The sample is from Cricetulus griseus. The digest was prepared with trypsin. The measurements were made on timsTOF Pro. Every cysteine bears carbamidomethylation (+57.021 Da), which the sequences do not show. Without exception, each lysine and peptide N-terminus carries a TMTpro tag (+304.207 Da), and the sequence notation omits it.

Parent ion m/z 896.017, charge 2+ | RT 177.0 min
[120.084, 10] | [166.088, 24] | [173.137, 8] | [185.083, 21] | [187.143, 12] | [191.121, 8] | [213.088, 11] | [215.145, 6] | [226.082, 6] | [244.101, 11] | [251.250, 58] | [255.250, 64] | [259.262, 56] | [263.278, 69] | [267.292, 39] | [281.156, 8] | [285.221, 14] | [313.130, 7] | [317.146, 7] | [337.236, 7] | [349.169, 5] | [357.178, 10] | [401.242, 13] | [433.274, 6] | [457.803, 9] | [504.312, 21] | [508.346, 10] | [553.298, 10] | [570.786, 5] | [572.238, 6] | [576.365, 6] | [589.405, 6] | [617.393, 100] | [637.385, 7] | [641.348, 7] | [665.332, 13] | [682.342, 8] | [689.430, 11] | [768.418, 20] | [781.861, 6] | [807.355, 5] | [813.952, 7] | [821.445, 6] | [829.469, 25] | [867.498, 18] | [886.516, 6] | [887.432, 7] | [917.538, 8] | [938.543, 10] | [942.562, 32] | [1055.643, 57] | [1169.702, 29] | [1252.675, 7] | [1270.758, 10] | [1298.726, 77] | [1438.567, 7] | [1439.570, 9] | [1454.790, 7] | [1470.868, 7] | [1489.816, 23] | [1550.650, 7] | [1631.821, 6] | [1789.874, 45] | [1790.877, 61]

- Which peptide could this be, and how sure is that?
  QAIPDIINEILTF, probability 0.99

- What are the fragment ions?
  166.088	y1
357.178	int. INE
433.274	b1
504.312	b2
553.298	int. PDIIN
589.405	a3
617.393	b3
682.342	int. PDIINE
829.469	b5
942.562	b6
1055.643	b7
1169.702	b8
1298.726	b9

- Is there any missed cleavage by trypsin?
  Count: 0.

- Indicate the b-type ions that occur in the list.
  b1, b2, b3, b5, b6, b7, b8 and b9.

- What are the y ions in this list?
  y1.